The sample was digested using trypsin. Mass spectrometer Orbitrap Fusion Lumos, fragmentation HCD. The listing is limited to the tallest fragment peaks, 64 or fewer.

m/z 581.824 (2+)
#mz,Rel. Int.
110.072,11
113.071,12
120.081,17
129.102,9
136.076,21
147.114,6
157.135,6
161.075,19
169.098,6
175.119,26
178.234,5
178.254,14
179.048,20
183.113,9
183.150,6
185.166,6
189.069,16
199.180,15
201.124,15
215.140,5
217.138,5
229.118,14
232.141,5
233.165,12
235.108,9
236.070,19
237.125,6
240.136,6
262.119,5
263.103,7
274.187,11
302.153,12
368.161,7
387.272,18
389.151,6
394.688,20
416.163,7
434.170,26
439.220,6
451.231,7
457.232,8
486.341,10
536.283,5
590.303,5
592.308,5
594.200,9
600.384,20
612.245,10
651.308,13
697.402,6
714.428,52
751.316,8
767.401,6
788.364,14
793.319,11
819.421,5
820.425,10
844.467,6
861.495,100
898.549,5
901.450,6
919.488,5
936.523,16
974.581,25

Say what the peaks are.
  175.119 y1 +R
  274.187 y2 +V
  387.272 y3 +I
  486.341 y4 +V
  600.384 y5 +N
  714.428 y6 +N
  861.495 y7 +F
  974.581 y8 +I
  189.069 b2 +GM
  302.153 b3 +I
  697.402 y6-NH3
  844.467 y7-NH3
  161.075 a2
  262.119 internal FN
  120.081 imm F

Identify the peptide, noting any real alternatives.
{"GMIFNNVIVR": "near certain"}

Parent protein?
Phosphate propanoyltransferase (Moth_0864, Q2RK58), residues 159 to 168 (not unique: other genes encoding it, 2).

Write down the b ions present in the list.
b2 and b3.